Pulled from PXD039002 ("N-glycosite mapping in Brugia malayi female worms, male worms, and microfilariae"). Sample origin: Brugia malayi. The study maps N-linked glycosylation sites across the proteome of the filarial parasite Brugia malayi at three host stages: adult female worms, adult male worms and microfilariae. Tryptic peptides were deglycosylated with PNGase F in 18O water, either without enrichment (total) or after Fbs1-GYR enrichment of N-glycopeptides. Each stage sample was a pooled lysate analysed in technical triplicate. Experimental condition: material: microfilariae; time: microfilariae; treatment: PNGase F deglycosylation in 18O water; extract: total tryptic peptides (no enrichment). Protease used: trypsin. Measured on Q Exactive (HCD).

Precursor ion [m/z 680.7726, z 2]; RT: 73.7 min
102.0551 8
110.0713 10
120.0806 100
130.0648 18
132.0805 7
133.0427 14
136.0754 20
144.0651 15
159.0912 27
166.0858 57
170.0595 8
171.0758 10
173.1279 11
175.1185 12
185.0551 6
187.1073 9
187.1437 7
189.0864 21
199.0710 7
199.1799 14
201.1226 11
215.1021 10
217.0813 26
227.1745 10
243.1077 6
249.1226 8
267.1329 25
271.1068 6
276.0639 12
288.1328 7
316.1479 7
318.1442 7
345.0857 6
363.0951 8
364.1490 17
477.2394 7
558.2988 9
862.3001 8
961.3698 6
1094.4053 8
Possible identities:
1) WTC(+57.02)DSETVDTF (75%)
Precursor neutral mass: 1359.531 Da
Fragment matches: [(166.0858, "y1+"), (267.1329, "y2+"), (288.1328, "b2+"), (1094.4053, "b9+"), (249.1226, "y2-H2O+"), (364.1490, "y3-H2O+"), (862.3001, "b7-H2O+"), (961.3698, "b8-H2O+"), (173.1279, "internal TV-CO"), (187.1073, "internal VD-CO"), (189.0864, "internal SE-CO"), (199.0710, "internal SE-H2O"), (201.1226, "internal TV"), (215.1021, "internal VD"), (217.0813, "internal SE"), (276.0639, "internal C(+57.02)D"), (316.1479, "internal TVD"), (345.0857, "internal C(+57.02)DS-H2O"), (363.0951, "internal C(+57.02)DS"), (102.0551, "immonium E"), (120.0806, "immonium F"), (133.0427, "immonium C(cam)"), (159.0912, "immonium W")]